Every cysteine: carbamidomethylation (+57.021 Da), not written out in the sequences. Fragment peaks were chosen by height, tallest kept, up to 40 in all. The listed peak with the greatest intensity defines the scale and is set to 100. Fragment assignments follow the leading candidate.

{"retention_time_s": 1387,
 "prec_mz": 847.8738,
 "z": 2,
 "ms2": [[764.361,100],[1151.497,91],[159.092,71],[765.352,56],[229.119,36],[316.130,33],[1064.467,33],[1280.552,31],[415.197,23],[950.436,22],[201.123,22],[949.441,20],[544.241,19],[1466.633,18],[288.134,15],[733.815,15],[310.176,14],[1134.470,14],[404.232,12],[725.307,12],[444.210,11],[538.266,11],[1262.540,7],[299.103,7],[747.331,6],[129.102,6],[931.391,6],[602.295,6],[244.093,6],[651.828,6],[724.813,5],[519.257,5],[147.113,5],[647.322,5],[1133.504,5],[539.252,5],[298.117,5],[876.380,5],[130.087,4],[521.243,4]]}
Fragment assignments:
y1-H2O	129.102
y1-NH3	130.087
y1	147.113
imm. W	159.092
a2	201.123
b2	229.119
EN internal	244.093
EW-CO internal	288.134
EW-H2O internal	298.117
y2	310.176
EW internal	316.130
b3	415.197
y4-NH3	521.243
y4	538.266
b4	544.241
y12-H2O 2+	724.813
y12-NH3 2+	725.307
y12 2+	733.815
y6-NH3	747.331
y6	764.361
b8	931.391
y8	949.441
y9	1064.467
y10-H2O	1133.504
y10-NH3	1134.470
y10	1151.497
y11-H2O	1262.540
y11	1280.552
y12	1466.633
Leading candidate: VEWESN[Deamidated]GQPENNYK, fair, 75%; alternatively VEWESNGQ[Deamidated]PENNYK, speculative, 5%; alternatively VEWESNGQPENN[Deamidated]YK, speculative, 5%
The peaks do not settle the modification site.

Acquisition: The sample was prepared from Homo sapiens. Sample details: material: saliva; clinical group: healthy. Ion dissociation was performed by HCD.